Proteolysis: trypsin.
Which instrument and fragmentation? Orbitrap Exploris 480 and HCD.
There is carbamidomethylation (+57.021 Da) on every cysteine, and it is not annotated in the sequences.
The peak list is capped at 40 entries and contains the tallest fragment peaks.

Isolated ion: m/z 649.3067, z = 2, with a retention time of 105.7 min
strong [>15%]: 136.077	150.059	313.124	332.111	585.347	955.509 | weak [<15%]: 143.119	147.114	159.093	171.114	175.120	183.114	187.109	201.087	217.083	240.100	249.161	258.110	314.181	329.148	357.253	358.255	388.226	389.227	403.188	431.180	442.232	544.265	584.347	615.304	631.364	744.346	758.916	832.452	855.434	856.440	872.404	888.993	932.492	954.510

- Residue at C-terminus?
  Methionine [M].

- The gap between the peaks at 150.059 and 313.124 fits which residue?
  The separation is 163.065, consistent with tyrosine (Y) at residue mass 163.063.

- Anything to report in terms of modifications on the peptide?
  No.

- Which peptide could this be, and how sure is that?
    TDDVLAEQLYM: very high

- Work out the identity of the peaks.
  136.08 = Y immonium, 150.06 = y1, 201.09 = AE internal, 217.08 = b2, 240.10 = EQ-18 internal, 258.11 = EQ internal, 313.12 = y2, 329.15 = AEQ internal, 332.11 = b3, 403.19 = a4, 431.18 = b4, 442.23 = LAEQ internal, 544.27 = b5, 615.30 = b6, 744.35 = b7, 872.40 = b8

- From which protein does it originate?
  Low molecular mass lipoprotein PBMHP-6 (P09334), residues 25 to 35 (not unique: other genes encoding it, 2).

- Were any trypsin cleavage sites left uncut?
  No.